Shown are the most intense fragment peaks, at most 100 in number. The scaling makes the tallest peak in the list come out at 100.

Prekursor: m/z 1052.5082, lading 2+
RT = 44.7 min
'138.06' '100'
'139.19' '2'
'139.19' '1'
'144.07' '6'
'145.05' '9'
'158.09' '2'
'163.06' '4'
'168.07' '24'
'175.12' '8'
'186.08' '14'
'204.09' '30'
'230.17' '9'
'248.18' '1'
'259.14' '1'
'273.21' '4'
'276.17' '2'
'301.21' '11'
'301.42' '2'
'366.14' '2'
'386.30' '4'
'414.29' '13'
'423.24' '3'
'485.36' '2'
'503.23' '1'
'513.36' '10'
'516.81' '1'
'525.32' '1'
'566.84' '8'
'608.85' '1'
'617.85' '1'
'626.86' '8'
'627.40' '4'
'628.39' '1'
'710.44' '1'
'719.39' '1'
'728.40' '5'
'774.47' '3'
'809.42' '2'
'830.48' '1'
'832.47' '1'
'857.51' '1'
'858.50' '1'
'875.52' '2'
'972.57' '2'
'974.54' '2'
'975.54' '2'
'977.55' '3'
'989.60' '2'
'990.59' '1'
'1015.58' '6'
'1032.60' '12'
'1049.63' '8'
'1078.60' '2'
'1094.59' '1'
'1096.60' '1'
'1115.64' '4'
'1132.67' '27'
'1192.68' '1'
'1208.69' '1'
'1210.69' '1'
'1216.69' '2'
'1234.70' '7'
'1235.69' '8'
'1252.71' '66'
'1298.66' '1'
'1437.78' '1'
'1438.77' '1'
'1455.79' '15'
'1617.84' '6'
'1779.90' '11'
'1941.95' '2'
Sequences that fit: {"(+229.16)-ALVN(+1054.37)FTR": "90%"}
Precursor error: +4.1 ppm
Explained intensity: 75%
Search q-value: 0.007
Taxon: Mus musculus
Neutral mass: 2103.002 Da
What each peak is:
* 138.06 = HexNAc fragment oxonium
* 1252.71 = Y1
* 204.09 = HexNAc oxonium
* 168.07 = HexNAc-2H2O oxonium
* 1455.79 = Y2
* 186.08 = HexNAc-H2O oxonium
* 414.29 = b2
* 301.21 = b1
* 1779.90 = Y4
* 513.36 = b3
* 230.17 = cleaved tag
* 1049.63 = Y0
* 626.86 = Y1++
* 175.12 = y1
* 144.07 = HexNAc fragment oxonium
* 1617.84 = Y3
* 728.40 = Y2++
* 627.40 = b4
* 273.21 = a1
* 386.30 = a2
* 774.47 = b5
* 423.24 = y3
* 875.52 = b6
* 158.09 = y1-NH3
* 809.42 = Y3++
* 1941.95 = Y5
* 366.14 = HexHexNAc oxonium
* 485.36 = a3
* 276.17 = y2
* 525.32 = Y0++
* 857.51 = b6-H2O
* 259.14 = y2-NH3
* 858.50 = b6-NH3

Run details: Derived from Mus musculus. Experimental condition: run type: fraction series; material: hippocampus; time: 12 months of age; extract: RIPA-insoluble fraction (8 M urea, 2% SDS); tmt mix: wild type and N40K transgenic; fraction: 15. The digestion used trypsin. Mass spectrometer: Q Exactive HF. Fragmentation method: HCD.